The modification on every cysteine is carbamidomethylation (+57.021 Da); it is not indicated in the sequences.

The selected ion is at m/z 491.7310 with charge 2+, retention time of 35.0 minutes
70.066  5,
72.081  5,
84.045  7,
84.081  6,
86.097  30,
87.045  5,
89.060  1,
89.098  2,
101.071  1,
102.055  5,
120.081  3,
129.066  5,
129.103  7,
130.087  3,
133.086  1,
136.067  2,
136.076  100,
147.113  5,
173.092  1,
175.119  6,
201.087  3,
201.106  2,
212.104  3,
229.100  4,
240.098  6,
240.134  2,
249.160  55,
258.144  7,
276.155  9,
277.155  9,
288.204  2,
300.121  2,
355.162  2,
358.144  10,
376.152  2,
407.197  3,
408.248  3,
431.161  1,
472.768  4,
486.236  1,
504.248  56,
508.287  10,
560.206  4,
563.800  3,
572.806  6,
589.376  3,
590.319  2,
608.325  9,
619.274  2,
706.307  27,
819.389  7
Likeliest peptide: YLSDPMEK, probability 0.99
Share of listed intensity explained: 79%; Cleavages seen: 7 of 7; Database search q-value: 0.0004; From protein: Synaptoporin (Synpr, Q8BGN8); Protein positions: 210-217; Organism: Mus musculus; Neutral mass: 981.447 Da; Residues the ladder does not order: none
Fragment annotation:
70.066  5 <imm(P)>,
72.081  5 <?>,
84.045  7 <imm(E-H2O)>,
84.081  6 <imm(K-NH3)>,
86.097  30 <imm(L/I)>,
87.045  5 <?>,
89.060  1 <?>,
89.098  2 <?>,
101.071  1 <?>,
102.055  5 <imm(E)>,
120.081  3 <?>,
129.066  5 <?>,
129.103  7 <y(1)-H2O>,
130.087  3 <y(1)-NH3>,
133.086  1 <?>,
136.067  2 <?>,
136.076  100 <imm(Y)>,
147.113  5 <y(1)>,
173.092  1 <?>,
175.119  6 <?>,
201.087  3 <?>,
201.106  2 <internal PM-CO>,
212.104  3 <?>,
229.100  4 <internal PM>,
240.098  6 <?>,
240.134  2 <?>,
249.160  55 <a(2)>,
258.144  7 <y(2)-H2O>,
276.155  9 <y(2)>,
277.155  9 <b(2)>,
288.204  2 <?>,
300.121  2 <internal SDP>,
355.162  2 <?>,
358.144  10 <internal PME>,
376.152  2 <?>,
407.197  3 <y(3)>,
408.248  3 <?>,
431.161  1 <internal SDPM>,
472.768  4 <?>,
486.236  1 <y(4)-H2O>,
504.248  56 <y(4)>,
508.287  10 <?>,
560.206  4 <?>,
563.800  3 <?>,
572.806  6 <?>,
589.376  3 <?>,
590.319  2 <?>,
608.325  9 <?>,
619.274  2 <y(5)>,
706.307  27 <y(6)>,
819.389  7 <y(7)>

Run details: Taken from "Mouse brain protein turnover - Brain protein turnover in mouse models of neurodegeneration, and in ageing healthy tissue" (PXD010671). The sample was sourced from Mus musculus. The study combines metabolic labelling of live mice with heavy lysine (K6) and proteomic profiling to measure protein turnover and abundance in brain and spinal cord. Mouse models of neurodegeneration (TgCRND8, App NL-F knockin, SOD1-G93A) at presymptomatic and symptomatic ages are compared with age-matched wild-type mice, and ageing wild-type mice are also compared. Sample conditions: medium: heavy lysine (13C6-lysine) diet. Digest: trypsin. The measurements used Q Exactive as the mass spectrometer and HCD for fragmentation.